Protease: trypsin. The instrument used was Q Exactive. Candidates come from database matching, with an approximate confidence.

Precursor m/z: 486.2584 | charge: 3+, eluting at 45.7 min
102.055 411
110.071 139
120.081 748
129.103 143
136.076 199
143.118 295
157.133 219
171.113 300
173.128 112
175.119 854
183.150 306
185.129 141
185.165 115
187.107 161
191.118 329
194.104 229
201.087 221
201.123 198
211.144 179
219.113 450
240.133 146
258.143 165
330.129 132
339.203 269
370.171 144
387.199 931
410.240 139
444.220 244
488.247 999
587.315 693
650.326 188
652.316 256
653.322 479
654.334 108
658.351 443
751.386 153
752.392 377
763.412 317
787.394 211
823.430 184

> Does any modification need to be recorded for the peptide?
Negative.

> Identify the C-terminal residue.
Arginine, R.

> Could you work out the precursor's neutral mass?
Using (m/z − 1.00728) × 3, the mass is 1455.753 Da.

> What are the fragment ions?
175.119 → y1 +R
387.199 → y3 +PD
194.104 → y3 2+
488.247 → y4 +T
587.315 → y5 +V
658.351 → y6 +A
787.394 → y7 +E
171.113 → b2 +LG
370.171 → y3-NH3
143.118 → a2
173.128 → LS-CO internal
187.107 → SV internal
201.087 → AE internal
201.123 → LS internal
240.133 → GLS-H2O internal
258.143 → GLS internal
330.129 → AEE internal
102.055 → imm(E)

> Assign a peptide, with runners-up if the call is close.
- LGLSVAEEAVTPDR	98%